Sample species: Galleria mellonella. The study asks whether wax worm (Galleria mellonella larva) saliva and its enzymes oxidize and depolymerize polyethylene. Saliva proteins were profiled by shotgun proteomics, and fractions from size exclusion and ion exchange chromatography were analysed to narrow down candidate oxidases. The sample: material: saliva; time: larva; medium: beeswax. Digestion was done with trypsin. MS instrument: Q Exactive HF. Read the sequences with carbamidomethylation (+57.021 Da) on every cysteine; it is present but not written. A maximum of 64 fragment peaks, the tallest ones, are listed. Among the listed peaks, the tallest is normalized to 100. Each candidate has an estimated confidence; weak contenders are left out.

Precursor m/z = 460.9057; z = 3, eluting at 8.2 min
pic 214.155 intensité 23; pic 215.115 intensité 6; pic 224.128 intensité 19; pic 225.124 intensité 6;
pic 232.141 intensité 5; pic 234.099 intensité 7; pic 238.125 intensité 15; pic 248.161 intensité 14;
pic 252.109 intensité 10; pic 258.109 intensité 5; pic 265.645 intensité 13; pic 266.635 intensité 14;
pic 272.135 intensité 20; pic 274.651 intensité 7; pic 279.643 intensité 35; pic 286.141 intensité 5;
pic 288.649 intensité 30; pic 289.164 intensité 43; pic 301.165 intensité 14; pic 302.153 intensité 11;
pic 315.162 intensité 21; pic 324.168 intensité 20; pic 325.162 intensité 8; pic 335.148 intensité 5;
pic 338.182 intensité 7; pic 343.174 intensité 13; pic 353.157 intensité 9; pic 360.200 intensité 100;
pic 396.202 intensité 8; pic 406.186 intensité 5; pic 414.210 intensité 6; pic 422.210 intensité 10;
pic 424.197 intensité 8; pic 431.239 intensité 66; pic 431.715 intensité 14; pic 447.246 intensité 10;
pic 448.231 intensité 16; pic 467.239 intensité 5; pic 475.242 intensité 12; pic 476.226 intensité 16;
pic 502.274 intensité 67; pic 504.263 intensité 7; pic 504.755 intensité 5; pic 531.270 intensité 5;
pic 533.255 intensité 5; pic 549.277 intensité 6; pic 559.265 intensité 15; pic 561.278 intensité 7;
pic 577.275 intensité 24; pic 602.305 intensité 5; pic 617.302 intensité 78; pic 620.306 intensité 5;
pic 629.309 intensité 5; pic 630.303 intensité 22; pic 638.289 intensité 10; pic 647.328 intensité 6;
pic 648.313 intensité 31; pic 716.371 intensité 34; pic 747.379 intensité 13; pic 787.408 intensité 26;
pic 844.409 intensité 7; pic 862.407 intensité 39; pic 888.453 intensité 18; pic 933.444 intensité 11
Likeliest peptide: QIGGHTAVDAAAGGR
Probability correct: 99%
Mods: none
Calculated mass: 1379.6906 Da
Matched intensity: 70%
Cleavages seen: 9 of 14
From protein: Gloverin-like (LOC113517245, A0A6J1WQI3)
Residues the ladder does not order: Q1-H5, G14-R15
Peak labels:
214.155	a2
215.115	y2-NH3
225.124	b2-NH3
232.141	y2
238.125	b5-H2O^2+
252.109	internal GGH
258.109	internal DAA
272.135	y3-NH3
286.141	internal AVD
288.649	b6-H2O^2+
289.164	y3
324.168	b7-H2O^2+
338.182	b4-H2O
343.174	y4-NH3
353.157	internal GGHT
360.200	y4
414.210	y5-NH3
431.239	y5
475.242	b5-H2O
476.226	b5-NH3
502.274	y6
533.255	y12-NH3^2+
561.278	y13-H2O^2+
577.275	b6-NH3
617.302	y7
647.328	b7-H2O
648.313	b7-NH3
716.371	y8
747.379	b8-NH3
787.408	y9
862.407	b9-NH3
888.453	y10
933.444	b10-NH3